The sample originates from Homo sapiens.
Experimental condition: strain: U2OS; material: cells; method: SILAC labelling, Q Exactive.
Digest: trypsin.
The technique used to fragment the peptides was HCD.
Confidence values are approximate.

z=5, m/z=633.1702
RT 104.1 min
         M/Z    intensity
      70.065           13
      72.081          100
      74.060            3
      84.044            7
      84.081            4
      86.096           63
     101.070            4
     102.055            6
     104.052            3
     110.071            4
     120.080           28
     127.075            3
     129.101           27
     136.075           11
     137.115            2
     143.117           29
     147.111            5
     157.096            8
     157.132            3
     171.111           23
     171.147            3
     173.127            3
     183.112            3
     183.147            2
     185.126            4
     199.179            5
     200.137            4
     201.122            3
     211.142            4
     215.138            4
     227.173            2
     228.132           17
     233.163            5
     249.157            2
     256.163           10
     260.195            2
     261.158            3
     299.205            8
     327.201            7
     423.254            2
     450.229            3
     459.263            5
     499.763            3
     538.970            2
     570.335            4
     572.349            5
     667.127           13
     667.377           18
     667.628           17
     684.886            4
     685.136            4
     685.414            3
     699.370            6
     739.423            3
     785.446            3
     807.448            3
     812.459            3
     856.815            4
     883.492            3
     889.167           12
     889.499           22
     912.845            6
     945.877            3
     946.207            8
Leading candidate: VAGVVAPTLPREDLEKIIAHFLIQQYLK
Probability correct: 90%
Mods: none
Error: +4.2 ppm
Explained intensity: 80%
Taxon: Homo sapiens
Residues the ladder does not order: V1-A2, T8-L9, P10-Q25
Matched peaks: 72.081 imm. V, 86.096 imm. L/I, 143.117 a2, 120.080 imm. F, 129.101 y1-H2O, 171.111 b2, 889.499 y22³⁺+i, 228.132 b3, 70.065 imm. P, 889.167 y22³⁺, 136.075 imm. Y, 256.163 int. GVV, 157.096 int. GV, 299.205 a4, 946.207 y24³⁺+i, 327.201 b4, 84.044 imm. E-H2O, 912.845 y23³⁺, 102.055 imm. E, 233.163 int. FL-CO, 199.179 int. II-CO, 147.111 y1, 211.142 int. LP, 110.071 imm. H, 200.137 a3, 84.081 imm. K-NH3, 101.070 imm. Q, 185.126 int. IA, 856.815 y21³⁺, 215.138 int. TL, 74.060 y1²⁺, 261.158 int. FL, 157.132 int. IA-CO, 945.877 y24³⁺, 785.446 y19³⁺, 423.254 y3, 260.195 y2, 183.147 int. LP-CO, 227.173 int. II